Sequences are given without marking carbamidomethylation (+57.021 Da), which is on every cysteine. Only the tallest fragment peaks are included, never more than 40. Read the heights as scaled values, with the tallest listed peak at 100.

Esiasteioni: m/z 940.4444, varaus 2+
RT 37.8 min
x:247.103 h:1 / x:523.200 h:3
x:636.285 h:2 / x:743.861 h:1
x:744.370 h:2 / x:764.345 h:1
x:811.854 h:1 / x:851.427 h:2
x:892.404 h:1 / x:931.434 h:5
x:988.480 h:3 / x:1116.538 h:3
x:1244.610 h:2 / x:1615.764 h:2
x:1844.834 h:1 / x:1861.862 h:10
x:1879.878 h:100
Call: YTEEIQQHFNSNEIK (confident)
Error: -0.3 ppm | Matched intensity: 90% | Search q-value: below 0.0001 | Source protein: Prominin 2 (LOC115194040, A0A674C9C0) | Position in protein: 579-593 | Stretches of unproven order: Y1-T2, F9-K15
Peaks accounted for:
x:247.103 h:1 ann:b2-H2O+ / x:523.200 h:3 ann:b4+
x:636.285 h:2 ann:b5+ / x:743.861 h:1 ann:y12++
x:744.370 h:2 ann:unassigned / x:764.345 h:1 ann:b6+
x:811.854 h:1 ann:unassigned / x:851.427 h:2 ann:y7+
x:892.404 h:1 ann:b7+ / x:931.434 h:5 ann:p-H2O++
x:988.480 h:3 ann:y8+ / x:1116.538 h:3 ann:y9+
x:1244.610 h:2 ann:y10+ / x:1615.764 h:2 ann:y13+
x:1844.834 h:1 ann:unassigned / x:1861.862 h:10 ann:unassigned
x:1879.878 h:100 ann:p+

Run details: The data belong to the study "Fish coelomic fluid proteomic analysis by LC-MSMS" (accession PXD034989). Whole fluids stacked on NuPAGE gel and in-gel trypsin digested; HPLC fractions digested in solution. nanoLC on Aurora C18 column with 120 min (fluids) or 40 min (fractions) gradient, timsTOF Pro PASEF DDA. The digestion used trypsin. Spectra were acquired on timsTOF Pro.